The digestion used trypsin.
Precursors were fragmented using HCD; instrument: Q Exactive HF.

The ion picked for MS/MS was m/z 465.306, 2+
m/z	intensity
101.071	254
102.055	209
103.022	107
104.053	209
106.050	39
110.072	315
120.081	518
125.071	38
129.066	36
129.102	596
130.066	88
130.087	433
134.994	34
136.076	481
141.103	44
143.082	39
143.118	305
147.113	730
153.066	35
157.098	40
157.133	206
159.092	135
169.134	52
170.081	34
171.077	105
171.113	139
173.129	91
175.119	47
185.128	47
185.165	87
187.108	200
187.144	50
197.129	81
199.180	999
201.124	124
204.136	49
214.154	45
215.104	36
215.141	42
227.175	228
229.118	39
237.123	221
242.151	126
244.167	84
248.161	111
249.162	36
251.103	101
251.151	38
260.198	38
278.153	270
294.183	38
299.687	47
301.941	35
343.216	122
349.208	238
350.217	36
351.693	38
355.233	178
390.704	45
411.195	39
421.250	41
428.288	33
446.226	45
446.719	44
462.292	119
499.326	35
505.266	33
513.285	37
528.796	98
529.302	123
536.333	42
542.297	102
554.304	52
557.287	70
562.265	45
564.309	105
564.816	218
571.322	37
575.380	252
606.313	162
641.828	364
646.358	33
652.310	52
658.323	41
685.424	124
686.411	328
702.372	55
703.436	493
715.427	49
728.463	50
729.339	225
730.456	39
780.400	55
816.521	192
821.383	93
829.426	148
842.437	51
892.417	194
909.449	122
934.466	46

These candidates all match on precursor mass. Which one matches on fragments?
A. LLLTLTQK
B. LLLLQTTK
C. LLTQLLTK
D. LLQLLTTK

(D)
Totals of matched b and y ions: 4 for A, 6 for B, 5 for C and 9 for D.

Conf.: confident
Ion assignments: 101.071 = Q immonium, 129.102 = y1-H2O, 130.087 = y1-NH3, 147.113 = y1, 199.180 = a2, 227.175 = b2, 248.161 = y2, 343.216 = y6-H2O^2+, 349.208 = y3, 355.233 = b3, 462.292 = y4, 575.380 = y5, 685.424 = y6-H2O, 686.411 = y6-NH3, 703.436 = y6, 816.521 = y7